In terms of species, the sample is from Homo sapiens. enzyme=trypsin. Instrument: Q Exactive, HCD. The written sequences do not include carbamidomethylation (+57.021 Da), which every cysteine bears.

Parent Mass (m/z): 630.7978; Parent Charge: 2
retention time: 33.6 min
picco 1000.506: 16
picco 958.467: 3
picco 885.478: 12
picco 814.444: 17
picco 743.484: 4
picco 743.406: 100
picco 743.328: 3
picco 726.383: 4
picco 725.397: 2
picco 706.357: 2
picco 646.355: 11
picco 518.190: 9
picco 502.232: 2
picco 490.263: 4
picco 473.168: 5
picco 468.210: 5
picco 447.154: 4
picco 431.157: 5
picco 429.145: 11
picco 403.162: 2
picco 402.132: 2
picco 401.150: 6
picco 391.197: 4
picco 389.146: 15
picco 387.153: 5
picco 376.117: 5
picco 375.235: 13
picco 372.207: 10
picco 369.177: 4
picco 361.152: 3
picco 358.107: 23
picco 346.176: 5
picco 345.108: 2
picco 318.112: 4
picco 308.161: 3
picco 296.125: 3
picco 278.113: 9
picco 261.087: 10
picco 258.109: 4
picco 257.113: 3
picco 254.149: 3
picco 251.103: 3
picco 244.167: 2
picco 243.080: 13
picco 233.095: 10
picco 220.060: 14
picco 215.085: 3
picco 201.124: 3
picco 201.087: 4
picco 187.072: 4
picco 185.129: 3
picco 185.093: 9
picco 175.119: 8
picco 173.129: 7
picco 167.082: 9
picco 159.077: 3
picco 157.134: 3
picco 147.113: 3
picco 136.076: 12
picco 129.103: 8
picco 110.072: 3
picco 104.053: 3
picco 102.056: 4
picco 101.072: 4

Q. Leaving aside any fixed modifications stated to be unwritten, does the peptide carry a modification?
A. No, nothing to report.

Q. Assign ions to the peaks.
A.
- y1 +R, 175.119
- y3 +LS, 375.235
- y4 +D, 490.263
- y6 +GV, 646.355
- y7 +P, 743.406
- y7 2+, 372.207
- y8 +A, 814.444
- y9 +A, 885.478
- y10 +D, 1000.506
- b2 +EM, 261.087
- b3 +D, 376.117
- b4 +A, 447.154
- b5 +A, 518.190
- y7-H2O, 725.397
- y7-NH3, 726.383
- b2-H2O, 243.080
- b3-H2O, 358.107
- b4-H2O, 429.145
- a1, 102.056
- a2, 233.095
- int(DA-CO), 159.077
- int(LS-CO), 173.129
- int(DA), 187.072
- int(LS), 201.124
- int(PGV), 254.149
- int(DAA), 258.109
- int(MDA), 318.112
- int(PGVD), 369.177
- imm. M, 104.053

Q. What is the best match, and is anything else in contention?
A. EMDAAPGVDLSR
Confidence: secure

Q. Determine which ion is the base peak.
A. The identity of the m/z 743.406 peak is y7: the last 7 residues (PGVDLSR), charge 1+.

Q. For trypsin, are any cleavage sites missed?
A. It has none.

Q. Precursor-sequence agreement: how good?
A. The error is -0.4 ppm, given a calculated m/z of 630.7981.

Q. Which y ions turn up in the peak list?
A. y1, y3, y4, y6, y7, y8, y9 and y10.